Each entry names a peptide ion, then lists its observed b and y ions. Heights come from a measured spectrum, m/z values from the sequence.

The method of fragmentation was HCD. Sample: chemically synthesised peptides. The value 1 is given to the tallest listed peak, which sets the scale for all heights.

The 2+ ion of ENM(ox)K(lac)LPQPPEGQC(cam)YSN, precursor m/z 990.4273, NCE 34
391.128 : 0.60 b3
591.244 : 1.00 b4
704.328 : 0.48 b5
929.440 : 0.25 b7

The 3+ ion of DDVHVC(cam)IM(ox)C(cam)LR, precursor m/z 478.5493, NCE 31
175.119 : 1.00 y1
231.061 : 0.51 b2
288.203 : 0.42 y2
354.680 : 0.08 y5++
467.188 : 0.54 b4
484.230 : 0.28 y7++
566.257 : 0.54 b5
602.293 : 0.04 y9++
659.807 : 0.08 y10++
708.353 : 0.03 y5
839.372 : 0.04 b7
868.384 : 0.04 y6

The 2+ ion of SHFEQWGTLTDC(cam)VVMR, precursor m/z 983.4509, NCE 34
175.119 : 0.19 y1
225.098 : 1.00 b2
306.159 : 0.04 y2
372.167 : 0.45 b3
405.228 : 0.05 y3
501.209 : 0.19 b4
504.296 : 0.02 y4
629.268 : 0.17 b5
664.327 : 0.32 y5
779.354 : 0.05 y6
815.347 : 0.06 b6
872.369 : 0.03 b7
880.402 : 0.11 y7
993.486 : 0.11 y8
1094.533 : 0.11 y9
1151.555 : 0.49 y10
1302.575 : 0.03 b11
1337.634 : 0.33 y11
1465.693 : 0.12 y12
1594.735 : 0.15 y13
1741.804 : 0.16 y14